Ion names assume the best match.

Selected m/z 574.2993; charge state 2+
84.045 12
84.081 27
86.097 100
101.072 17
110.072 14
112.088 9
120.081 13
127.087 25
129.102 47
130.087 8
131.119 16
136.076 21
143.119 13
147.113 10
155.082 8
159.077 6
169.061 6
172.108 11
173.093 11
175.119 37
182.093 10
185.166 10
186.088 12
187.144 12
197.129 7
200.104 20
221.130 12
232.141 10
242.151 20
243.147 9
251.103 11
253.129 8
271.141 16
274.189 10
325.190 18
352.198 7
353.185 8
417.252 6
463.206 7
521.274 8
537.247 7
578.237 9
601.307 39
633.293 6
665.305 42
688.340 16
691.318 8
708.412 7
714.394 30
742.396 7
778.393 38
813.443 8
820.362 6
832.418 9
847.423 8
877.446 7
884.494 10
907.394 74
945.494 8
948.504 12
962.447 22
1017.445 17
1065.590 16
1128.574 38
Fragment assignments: 175.12 -> y1 | 232.14 -> y2 | 537.25 -> y5 | 665.31 -> y7 | 778.39 -> y8 | 948.50 -> y10 | 200.10 -> b2 | 271.14 -> b3 | 601.31 -> y7-CH4SO | 714.39 -> y8-CH4SO | 884.49 -> y10-CH4SO | 182.09 -> b2-H2O | 253.13 -> b3-H2O | 352.20 -> b4-H2O | 353.19 -> b4-NH3 | 101.07 -> a1 | 172.11 -> a2 | 243.15 -> a3 | 186.09 -> GAG internal | 242.15 -> AAV internal | 84.05 -> immonium Q-NH3 | 86.10 -> immonium L/I | 112.09 -> immonium R-NH3
Proposed peptides:
1) QAAVIGAGTM(+15.99)GR, probability 0.99
PTMs: oxidation on M10; Chemical formula: C46H82N16O16S; Calculated mass: 1146.5815 Da; Mass error: +2.2 ppm; Share of listed intensity explained: 45%; Cleavages seen: 7 of 11; Stretches of unproven order: Q1-A2, G6-A7, G8-M10

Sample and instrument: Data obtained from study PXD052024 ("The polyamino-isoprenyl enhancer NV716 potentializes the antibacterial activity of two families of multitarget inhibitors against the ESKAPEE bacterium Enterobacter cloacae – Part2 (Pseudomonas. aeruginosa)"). Biological source: Pseudomonas aeruginosa BWHPSA046. The sample: strain: PAO1; material: total cell lysate; extract: streptavidin enrichment of desthiobiotin-clicked proteins. Digestion protease: trypsin. For these measurements the instrument was Q Exactive Plus. The software merged each recognised isotope cluster into one peak at charge 1.